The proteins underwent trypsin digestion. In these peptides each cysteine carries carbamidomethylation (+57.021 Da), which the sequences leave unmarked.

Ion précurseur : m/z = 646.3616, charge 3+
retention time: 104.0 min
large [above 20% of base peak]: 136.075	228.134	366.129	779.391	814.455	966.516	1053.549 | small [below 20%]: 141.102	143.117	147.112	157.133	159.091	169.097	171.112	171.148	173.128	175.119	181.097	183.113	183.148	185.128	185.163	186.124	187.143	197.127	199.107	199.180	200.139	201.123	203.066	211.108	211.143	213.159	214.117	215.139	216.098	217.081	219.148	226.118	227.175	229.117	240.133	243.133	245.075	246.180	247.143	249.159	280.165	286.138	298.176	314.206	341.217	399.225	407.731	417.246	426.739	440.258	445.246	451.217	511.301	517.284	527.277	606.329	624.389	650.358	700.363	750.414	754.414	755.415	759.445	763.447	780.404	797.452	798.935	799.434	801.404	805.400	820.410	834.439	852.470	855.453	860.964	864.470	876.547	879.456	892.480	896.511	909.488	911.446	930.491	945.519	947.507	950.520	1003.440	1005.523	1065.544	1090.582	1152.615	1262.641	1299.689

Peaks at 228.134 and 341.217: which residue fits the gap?
The observed gap, 113.083, agrees with the residue mass of leucine or isoleucine (L/I), 113.084.

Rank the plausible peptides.
LNLPTVFVSGGPMLAGHVK, confident

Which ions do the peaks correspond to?
y1 at 147.112, a2 at 200.139, b2-NH3 at 211.108, b2 at 228.134, y2 at 246.180, int PTV-H2O at 280.165, int PTV at 298.176, b3 at 341.217, y8^2 at 426.739, y4 at 440.258, int PTVF at 445.246, y5 at 511.301, y11^2 at 527.277, y6 at 624.389, y13^2 at 650.358, y15^2 at 750.414, y7 at 755.415, y16^2 at 798.935, y16^2+i at 799.434, y8 at 852.470, y9-NH3 at 892.480, y9 at 909.488, y10 at 966.516, y11 at 1053.549, y12 at 1152.615, y13 at 1299.689